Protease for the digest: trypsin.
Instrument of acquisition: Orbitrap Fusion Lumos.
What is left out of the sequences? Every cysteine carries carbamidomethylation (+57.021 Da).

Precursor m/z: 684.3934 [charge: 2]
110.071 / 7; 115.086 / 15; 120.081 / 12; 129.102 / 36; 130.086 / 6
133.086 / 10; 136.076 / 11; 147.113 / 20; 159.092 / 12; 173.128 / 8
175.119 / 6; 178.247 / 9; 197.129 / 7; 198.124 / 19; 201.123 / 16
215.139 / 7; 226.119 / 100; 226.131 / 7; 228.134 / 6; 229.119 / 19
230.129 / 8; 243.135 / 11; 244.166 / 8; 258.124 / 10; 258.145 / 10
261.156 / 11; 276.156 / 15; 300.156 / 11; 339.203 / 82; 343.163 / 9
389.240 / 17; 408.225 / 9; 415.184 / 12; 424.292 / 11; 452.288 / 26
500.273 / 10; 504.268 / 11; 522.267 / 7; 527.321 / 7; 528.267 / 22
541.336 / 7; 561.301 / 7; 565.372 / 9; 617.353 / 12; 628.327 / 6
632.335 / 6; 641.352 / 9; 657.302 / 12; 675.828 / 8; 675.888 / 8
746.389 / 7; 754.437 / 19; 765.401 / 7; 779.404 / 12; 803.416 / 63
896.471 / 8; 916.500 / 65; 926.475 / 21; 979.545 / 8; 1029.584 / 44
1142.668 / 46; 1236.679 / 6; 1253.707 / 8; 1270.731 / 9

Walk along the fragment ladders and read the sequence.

The uncharged mass of the precursor at m/z 684.3934 (2+) is 1366.772 Da.

y series | from C-terminus | start H2O + H+ (19.018):
y1 147.113: +128.095 = K
y2 276.156: +129.043 = E
y3 389.240: +113.084 = L/I
y4 504.268: +115.028 = D
y5 617.353: +113.085 = L/I
y6 746.389: +129.036 = E
y7 803.416: +57.027 = G
y8 916.500: +113.084 = L/I
y9 1029.584: +113.084 = L/I
y10 1142.668: +113.084 = L/I
y11 1270.731: +128.063 = Q
The whole peptide (MH+) lies 97.05 above the last y ion, matching P

b ladder (N-terminus first), start = proton (1.007):
b2 226.119: +225.112 = a gap consistent with P + Q
b3 339.203: +113.084 = L/I
b4 452.288: +113.085 = L/I
b5 565.372: +113.084 = L/I
b(n) 979.545: +414.173 = an open gap
What is left from the last b ion to MH+ less water: 370.22 = an open gap

Matched peptide: PQLIIGEIDIEK. Calculated mass: 1366.771 Da. The masses do not tell L from I, so that choice is not read from the ladders.

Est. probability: 99%
Peak assignments: 129.102 y1-H2O | 130.086 y1-NH3 | 147.113 y1 | 198.124 a2 | 201.123 int. ID-CO | 215.139 int. EI-CO | 226.119 b2 | 229.119 int. ID | 243.135 int. EI | 258.145 y2-H2O | 276.156 y2 | 300.156 int. IGE | 339.203 b3 | 389.240 y3 | 415.184 int. GEID | 424.292 a4 | 452.288 b4 | 504.268 y4 | 565.372 b5 | 617.353 y5 | 746.389 y6 | 803.416 y7 | 916.500 y8 | 979.545 b9 | 1029.584 y9 | 1142.668 y10 | 1253.707 y11-NH3 | 1270.731 y11